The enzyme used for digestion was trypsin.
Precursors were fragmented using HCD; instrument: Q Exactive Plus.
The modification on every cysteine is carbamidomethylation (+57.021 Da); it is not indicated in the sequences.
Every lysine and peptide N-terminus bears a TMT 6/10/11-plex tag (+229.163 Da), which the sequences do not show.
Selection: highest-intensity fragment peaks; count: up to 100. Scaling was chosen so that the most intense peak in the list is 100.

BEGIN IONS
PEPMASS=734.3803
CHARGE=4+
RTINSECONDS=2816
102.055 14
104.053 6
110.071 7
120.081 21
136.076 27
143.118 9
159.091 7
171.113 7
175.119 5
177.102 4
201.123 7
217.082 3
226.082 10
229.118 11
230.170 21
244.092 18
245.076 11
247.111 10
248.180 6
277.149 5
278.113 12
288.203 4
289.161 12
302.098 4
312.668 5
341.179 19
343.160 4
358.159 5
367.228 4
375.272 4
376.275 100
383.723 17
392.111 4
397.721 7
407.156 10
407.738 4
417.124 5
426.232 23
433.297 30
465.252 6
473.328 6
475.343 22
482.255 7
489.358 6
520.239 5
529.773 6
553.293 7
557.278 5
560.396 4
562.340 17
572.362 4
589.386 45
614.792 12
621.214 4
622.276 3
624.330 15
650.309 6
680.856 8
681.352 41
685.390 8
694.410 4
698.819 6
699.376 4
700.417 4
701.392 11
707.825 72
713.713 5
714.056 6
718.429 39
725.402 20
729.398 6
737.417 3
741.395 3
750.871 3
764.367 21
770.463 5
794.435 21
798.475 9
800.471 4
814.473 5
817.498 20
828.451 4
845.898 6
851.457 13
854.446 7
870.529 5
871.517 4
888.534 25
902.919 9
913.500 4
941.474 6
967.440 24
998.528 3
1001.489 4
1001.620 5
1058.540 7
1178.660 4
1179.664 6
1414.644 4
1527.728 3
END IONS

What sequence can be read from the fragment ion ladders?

In neutral form, the 4+ precursor at m/z 734.3803 has a mass of 2933.492 Da.

y ladder as read from the C-terminus, with water plus a proton (19.018) as the base:
y1 376.275: +357.257 = K(+229.16)
y2 475.343: +99.068 = V
y3 589.386: +114.043 = N
y4 718.429: +129.043 = E
y5 817.498: +99.069 = V
y6 888.534: +71.036 = A
y7 1001.620: +113.086 = L/I
How far from the last y ion to MH+? 1932.88 = an open gap

b series, N-terminal residue first, counted from a proton (1.007):
b1 367.228: +366.221 = H with the terminal +229.16
b2 482.255: +115.027 = D
b3 553.293: +71.038 = A
b4 624.330: +71.037 = A
b5 681.352: +57.022 = G
b6 794.435: +113.083 = L/I
b7 851.457: +57.022 = G
b8 998.528: +147.071 = F
b 1414.644: +416.116 = an open gap
b 1527.728: +113.084 = L/I

Across the two ladders, b 1527.728 to the complement of y 1001.620: 406.16 = an open gap

These singly charged ions give only part of the sequence: HDAAGLGF[416.116 Da]L[406.16 Da]LAVENVK. L = Leu or Ile.

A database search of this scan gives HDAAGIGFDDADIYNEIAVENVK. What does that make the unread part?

416.116 = DDAD (calculated 416.118)
406.16 = YNE (calculated 406.149)
Calculated mass 2933.481 Da; observed 2933.492 Da.

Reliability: 99%
Fragment matches:
mz,ion
102.055,immonium E
110.071,immonium H
120.081,immonium F
136.076,immonium Y
143.118,int GI-CO
171.113,int GI
201.123,int DI-CO
226.082,int NE-H2O
229.118,int DI
230.170,whole tag
244.092,int NE
277.149,b3²⁺
278.113,int YN
302.098,int DDA
312.668,b4²⁺
341.179,b5²⁺
343.160,int VEN
367.228,b1
376.275,y1
397.721,b6²⁺
407.156,int YNE
417.124,int DDAD
426.232,b7²⁺
475.343,y2
482.255,b2
520.239,int IYNE
553.293,b3
557.278,b9²⁺
572.362,y3-NH3
589.386,y3
614.792,b10²⁺
624.330,b4
650.309,b11²⁺
681.352,b5
698.819,b12-H2O²⁺
700.417,y4-H2O
707.825,b12²⁺
718.429,y4
764.367,b13²⁺
794.435,b6
800.471,y5-NH3
817.498,y5
845.898,b14²⁺
851.457,b7
870.529,y6-H2O
888.534,y6
902.919,b15²⁺
967.440,b16²⁺
998.528,b8
1001.620,y7
1414.644,b12
1527.728,b13
Probable second peptide in the scan: AM[+15.9949]GPVIDEMASEYEGK/3 at m/z 734.37, with y2 433.297, y3 562.340, y4 725.402, b6 814.473, y5 854.446, y6 941.474, b8 1058.540